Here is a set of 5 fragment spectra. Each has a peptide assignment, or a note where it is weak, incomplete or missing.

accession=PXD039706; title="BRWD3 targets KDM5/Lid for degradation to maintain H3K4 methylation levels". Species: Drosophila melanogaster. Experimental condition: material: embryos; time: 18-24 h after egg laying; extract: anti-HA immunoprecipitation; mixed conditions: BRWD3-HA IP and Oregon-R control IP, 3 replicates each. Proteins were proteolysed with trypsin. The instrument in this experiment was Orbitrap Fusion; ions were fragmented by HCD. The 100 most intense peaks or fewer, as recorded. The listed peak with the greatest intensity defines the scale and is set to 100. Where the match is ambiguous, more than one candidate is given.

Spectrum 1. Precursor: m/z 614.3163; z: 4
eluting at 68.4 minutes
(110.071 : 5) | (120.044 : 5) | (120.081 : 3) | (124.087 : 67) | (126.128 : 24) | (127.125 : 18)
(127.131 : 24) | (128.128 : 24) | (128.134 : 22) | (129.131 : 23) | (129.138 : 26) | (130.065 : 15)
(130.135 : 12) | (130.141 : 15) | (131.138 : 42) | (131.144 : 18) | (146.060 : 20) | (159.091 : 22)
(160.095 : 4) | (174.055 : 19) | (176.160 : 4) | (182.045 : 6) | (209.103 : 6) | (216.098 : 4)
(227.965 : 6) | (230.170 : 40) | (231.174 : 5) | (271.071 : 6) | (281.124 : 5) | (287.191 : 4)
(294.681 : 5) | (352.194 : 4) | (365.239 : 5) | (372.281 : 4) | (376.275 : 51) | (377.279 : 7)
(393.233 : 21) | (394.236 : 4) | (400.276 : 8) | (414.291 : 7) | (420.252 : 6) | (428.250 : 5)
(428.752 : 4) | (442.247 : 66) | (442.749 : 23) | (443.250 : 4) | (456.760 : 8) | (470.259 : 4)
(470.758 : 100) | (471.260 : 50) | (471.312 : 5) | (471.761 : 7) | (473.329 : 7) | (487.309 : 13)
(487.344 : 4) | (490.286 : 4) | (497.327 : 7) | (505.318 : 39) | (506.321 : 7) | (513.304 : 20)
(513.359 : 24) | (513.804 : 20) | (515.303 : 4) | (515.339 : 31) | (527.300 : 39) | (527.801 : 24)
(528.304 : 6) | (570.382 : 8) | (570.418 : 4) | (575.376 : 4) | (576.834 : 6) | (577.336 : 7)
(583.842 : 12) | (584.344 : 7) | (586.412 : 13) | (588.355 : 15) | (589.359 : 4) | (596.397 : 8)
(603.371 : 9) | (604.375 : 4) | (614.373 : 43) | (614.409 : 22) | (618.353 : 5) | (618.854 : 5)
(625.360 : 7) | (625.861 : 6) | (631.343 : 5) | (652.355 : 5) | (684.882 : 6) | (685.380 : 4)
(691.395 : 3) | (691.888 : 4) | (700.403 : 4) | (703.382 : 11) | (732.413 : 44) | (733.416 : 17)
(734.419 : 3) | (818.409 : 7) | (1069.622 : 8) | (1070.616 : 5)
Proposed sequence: no reliable match

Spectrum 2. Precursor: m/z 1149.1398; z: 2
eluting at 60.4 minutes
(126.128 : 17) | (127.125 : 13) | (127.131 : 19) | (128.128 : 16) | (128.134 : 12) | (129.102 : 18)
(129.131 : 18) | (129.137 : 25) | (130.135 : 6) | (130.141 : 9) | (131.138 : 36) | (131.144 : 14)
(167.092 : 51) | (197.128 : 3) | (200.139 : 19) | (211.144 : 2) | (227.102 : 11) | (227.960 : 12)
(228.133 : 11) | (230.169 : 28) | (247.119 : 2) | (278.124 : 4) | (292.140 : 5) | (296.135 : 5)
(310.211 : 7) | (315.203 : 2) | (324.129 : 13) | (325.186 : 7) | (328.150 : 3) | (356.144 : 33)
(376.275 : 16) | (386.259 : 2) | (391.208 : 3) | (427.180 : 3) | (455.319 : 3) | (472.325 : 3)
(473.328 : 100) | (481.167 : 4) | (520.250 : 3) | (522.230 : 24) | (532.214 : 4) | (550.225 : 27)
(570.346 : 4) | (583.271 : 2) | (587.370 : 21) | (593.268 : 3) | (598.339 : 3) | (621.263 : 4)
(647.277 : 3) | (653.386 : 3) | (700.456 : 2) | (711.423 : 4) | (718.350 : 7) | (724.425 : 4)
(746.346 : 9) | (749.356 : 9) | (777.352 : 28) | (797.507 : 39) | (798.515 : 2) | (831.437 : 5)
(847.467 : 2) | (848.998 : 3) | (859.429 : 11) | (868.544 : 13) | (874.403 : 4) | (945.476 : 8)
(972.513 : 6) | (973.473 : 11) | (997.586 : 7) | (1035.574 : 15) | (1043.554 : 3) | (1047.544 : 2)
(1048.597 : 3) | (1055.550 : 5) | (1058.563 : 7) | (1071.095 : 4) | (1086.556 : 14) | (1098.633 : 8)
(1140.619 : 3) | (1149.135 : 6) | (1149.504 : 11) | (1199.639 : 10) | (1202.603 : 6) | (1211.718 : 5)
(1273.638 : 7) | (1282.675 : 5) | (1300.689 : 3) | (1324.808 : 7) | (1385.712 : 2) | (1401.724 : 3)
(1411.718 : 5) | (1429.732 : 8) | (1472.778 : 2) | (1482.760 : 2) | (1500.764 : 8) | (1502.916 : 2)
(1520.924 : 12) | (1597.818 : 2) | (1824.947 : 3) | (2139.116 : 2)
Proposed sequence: unknown

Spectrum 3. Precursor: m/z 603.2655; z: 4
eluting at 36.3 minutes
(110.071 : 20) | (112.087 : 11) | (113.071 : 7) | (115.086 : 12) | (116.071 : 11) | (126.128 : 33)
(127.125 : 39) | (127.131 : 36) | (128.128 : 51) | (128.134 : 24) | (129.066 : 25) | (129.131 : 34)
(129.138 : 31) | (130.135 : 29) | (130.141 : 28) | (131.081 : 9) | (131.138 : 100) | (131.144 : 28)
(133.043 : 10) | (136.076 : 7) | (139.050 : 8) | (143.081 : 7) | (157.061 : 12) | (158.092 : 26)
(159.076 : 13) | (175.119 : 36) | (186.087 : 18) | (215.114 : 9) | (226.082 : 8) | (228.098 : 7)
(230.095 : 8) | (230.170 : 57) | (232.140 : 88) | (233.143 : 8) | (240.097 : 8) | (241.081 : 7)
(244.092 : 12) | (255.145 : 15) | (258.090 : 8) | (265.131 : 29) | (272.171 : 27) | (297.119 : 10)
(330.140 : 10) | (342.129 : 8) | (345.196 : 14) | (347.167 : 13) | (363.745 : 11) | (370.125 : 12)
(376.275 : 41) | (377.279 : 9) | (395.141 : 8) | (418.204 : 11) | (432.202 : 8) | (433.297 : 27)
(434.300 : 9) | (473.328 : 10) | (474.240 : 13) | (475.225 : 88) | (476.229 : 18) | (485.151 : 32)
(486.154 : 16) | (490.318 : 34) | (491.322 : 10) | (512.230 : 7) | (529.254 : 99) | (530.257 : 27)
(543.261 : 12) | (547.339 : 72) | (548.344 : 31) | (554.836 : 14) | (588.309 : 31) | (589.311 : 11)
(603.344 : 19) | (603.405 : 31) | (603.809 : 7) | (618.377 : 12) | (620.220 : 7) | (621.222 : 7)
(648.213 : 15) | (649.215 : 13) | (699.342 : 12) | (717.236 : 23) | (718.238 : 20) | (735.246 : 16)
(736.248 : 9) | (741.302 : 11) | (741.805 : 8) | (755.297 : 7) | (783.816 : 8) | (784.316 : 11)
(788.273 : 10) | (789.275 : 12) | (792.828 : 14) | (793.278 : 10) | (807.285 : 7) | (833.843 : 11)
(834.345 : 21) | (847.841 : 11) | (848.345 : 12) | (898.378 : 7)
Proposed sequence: no confident match

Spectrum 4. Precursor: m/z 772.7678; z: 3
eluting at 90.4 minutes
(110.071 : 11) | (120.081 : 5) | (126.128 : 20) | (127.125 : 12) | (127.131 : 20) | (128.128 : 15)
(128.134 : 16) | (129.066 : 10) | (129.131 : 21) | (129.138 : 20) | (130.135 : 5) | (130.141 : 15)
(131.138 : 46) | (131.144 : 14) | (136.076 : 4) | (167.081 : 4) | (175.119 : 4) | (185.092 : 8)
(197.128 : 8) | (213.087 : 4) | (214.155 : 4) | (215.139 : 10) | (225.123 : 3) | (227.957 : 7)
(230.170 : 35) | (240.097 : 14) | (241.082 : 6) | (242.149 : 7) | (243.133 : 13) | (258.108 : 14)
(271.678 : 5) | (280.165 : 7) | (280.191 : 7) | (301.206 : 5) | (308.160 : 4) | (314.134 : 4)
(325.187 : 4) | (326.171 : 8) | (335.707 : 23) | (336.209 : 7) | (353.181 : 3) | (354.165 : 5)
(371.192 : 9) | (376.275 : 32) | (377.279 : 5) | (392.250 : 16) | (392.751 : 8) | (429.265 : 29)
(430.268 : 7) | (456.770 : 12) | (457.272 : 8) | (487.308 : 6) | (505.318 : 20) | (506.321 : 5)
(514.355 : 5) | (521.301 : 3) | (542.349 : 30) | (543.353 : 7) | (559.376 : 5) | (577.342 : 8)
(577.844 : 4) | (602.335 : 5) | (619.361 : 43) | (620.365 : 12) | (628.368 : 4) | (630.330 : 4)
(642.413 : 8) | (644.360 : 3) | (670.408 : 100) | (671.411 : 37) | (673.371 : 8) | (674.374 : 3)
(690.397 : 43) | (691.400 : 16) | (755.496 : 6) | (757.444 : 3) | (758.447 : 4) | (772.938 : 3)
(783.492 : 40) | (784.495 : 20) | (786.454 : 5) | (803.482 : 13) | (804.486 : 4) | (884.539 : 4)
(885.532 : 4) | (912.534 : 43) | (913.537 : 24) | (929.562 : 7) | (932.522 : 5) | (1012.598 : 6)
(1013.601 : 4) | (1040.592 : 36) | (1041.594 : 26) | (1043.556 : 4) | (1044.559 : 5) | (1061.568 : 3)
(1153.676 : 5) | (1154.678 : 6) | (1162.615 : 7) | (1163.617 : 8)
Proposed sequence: unidentified

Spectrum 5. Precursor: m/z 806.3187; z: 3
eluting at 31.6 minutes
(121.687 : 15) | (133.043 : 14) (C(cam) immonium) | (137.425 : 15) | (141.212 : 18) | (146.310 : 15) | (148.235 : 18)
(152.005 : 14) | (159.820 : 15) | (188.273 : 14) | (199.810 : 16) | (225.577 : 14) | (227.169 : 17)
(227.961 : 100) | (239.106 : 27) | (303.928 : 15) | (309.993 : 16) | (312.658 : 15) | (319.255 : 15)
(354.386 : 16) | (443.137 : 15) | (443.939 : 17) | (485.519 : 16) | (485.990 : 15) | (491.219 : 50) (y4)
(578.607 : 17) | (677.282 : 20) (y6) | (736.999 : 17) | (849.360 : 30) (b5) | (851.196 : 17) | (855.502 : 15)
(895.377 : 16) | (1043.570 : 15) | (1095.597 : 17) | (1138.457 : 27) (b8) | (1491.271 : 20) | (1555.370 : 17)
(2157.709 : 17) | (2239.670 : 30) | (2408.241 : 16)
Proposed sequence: [TMT6plex]-TDC[Carbamidomethyl]QDSSDEQNC[Carbamidomethyl]AADSNDR, toss-up, 60%